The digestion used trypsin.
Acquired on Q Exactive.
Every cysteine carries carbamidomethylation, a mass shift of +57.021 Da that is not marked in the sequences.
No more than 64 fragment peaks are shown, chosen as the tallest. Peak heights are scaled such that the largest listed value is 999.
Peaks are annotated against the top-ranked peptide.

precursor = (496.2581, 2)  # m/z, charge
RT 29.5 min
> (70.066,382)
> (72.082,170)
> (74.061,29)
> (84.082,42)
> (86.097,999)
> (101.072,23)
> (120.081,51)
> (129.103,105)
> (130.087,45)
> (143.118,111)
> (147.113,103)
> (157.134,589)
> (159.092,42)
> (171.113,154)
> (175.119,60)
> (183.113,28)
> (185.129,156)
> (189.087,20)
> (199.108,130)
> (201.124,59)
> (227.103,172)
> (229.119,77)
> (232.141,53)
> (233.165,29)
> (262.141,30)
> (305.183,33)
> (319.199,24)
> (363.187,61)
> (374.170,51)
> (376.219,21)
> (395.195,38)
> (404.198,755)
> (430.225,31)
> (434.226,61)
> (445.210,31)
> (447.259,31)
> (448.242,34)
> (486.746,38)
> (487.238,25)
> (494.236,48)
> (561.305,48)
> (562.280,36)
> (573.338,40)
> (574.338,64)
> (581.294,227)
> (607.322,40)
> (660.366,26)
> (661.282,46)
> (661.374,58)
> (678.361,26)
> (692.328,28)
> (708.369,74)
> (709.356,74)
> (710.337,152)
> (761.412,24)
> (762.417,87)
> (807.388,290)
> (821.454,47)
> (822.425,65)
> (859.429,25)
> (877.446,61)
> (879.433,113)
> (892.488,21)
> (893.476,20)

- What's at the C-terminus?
  Residue: lysine (K).

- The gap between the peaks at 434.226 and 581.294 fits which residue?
  A gap of 147.068 fits phenylalanine (F), residue mass 147.068.

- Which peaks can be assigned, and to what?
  {"y1": 147.11, "y2": 262.14, "y3": 363.19, "y4": 434.23, "y5": 581.29, "y6": 710.34, "y7": 807.39, "y7 2+": 404.20, "b2": 185.13, "y1-H2O": 129.10, "y1-NH3": 130.09, "y6-H2O": 692.33, "y7-H2O 2+": 395.20, "a2": 157.13, "internal PE-CO": 199.11, "internal PE": 227.10, "internal PEF": 374.17, "internal PEFA": 445.21, "internal PEFATD": 661.28, "imm. P": 70.07, "imm. T": 74.06, "imm. K-NH3": 84.08, "imm. L/I": 86.10, "imm. F": 120.08}

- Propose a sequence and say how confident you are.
    ALPEFATDK (high, 99%)

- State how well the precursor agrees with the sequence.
  The calculated value is m/z 496.2584, and the resulting error is -0.6 ppm.

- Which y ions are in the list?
  y1, y2, y3, y4, y5, y6 and y7.

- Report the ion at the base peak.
  Peak at m/z 86.097, assigned imm. L/I: the immonium ion of leucine or isoleucine.